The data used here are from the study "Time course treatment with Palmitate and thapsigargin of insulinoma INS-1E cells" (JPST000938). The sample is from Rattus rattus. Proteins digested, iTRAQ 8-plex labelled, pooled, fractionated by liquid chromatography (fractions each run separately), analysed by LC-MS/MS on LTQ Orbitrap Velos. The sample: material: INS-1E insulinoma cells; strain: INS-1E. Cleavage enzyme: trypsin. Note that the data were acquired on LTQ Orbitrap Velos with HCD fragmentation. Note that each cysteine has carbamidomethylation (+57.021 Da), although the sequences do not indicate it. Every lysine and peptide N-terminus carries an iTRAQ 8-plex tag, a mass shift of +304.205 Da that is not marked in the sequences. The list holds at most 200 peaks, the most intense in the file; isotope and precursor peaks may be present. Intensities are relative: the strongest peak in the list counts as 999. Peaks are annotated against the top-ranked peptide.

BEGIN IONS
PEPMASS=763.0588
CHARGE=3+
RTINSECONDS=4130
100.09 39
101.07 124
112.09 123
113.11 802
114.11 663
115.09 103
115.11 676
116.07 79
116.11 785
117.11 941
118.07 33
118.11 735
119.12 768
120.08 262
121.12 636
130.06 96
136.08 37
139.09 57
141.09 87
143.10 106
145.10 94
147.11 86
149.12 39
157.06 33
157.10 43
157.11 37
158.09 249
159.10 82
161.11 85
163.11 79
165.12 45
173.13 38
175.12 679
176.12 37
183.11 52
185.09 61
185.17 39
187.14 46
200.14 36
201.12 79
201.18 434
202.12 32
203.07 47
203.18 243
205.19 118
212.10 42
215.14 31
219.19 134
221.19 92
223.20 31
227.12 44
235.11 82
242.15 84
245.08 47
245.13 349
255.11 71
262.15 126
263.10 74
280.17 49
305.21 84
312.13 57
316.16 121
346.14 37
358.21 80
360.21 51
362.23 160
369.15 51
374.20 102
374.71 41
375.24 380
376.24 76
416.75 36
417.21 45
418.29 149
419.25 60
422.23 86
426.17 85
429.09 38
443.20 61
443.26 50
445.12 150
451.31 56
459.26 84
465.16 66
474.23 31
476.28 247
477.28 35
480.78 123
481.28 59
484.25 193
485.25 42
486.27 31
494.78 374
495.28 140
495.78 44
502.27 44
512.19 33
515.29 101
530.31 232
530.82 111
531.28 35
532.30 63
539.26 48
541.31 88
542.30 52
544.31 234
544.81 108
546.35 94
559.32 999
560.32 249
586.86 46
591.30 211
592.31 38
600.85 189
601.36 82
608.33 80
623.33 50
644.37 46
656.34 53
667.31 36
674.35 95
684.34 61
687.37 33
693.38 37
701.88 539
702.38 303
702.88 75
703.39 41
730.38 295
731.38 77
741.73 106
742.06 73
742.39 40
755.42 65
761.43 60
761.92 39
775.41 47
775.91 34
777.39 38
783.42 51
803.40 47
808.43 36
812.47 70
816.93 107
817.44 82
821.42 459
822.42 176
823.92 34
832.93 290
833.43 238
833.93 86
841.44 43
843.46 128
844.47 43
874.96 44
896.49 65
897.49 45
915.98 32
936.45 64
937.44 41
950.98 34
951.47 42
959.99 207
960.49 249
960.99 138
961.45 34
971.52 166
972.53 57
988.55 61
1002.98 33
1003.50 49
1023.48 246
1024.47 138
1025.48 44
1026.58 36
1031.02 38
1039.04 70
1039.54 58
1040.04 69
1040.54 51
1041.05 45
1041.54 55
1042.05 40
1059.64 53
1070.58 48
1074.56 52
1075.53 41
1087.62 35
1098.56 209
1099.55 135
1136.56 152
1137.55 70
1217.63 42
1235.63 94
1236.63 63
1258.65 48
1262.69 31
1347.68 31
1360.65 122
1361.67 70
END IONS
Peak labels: imm(Q) = 101.07; imm(R-NH3) = 112.09; reporter = 113.11; reporter = 114.11; reporter = 115.11; reporter = 116.11; reporter = 117.11; reporter = 118.11; reporter = 119.12; reporter = 121.12; y1-H2O = 157.11; y1-NH3 = 158.09; y1 = 175.12; y1 isotope = 176.12; y2-NH3 = 245.13; y2 = 262.15; cleaved tag = 305.21; y3-NH3 = 358.21; b1 = 362.23; b5 2+ = 374.20; b5 2+ isotope = 374.71; y3 = 375.24; y3 isotope = 376.24; b2 = 419.25; b6-NH3 2+ = 422.23; y4-NH3 = 459.26; internal-SDFD = 465.16; b3 = 476.28; b3 isotope = 477.28; b7-NH3 2+ = 486.27; b7 2+ = 494.78; b7 2+ isotope = 495.28; b7 2+ 2nd isotope = 495.78; b8 2+ = 544.31; b8 2+ isotope = 544.81; y5-CH4SO = 559.32; y5-CH4SO isotope = 560.32; b4 = 591.30; b4 isotope = 592.31; b9 2+ = 600.85; b9 2+ isotope = 601.36; y5 = 623.33; b10 2+ = 644.37; y6-CH4SO = 674.35; b11 2+ = 701.88; b11 2+ isotope = 702.38; b11 2+ 2nd isotope = 702.88; b11 2+ 3rd isotope = 703.39; b5-NH3 = 730.38; b5-NH3 isotope = 731.38; parent-CH4SO 3+ = 741.73; parent-CH4SO 3+ isotope = 742.06; parent-CH4SO 3+ 2nd isotope = 742.39; b12 2+ = 775.41; b12 2+ isotope = 775.91; y7-CH4SO = 821.42; y7-CH4SO isotope = 822.42; b13-H2O 2+ = 823.92; b13 2+ = 832.93; b13 2+ isotope = 833.43; b13 2+ 2nd isotope = 833.93; b6-NH3 = 843.46; b6-NH3 isotope = 844.47; y8-CH4SO = 936.45; y8-CH4SO isotope = 937.44; b7-NH3 = 971.52; b7-NH3 isotope = 972.53; b7 = 988.55; y9-CH4SO = 1023.48; y9-CH4SO isotope = 1024.47; y9-CH4SO 2nd isotope = 1025.48; a8 = 1059.64; b8-NH3 = 1070.58; b8 = 1087.62; y10-CH4SO = 1136.56; y10-CH4SO isotope = 1137.55; y11-CH4SO = 1235.63; y11-CH4SO isotope = 1236.63
Putative peptide: GGGDRLQVISDFDM(+15.99)TLSR
Certainty: secure, 99%
Competing matches: none found
Mods: oxidation on M14
Intensity explained: 65%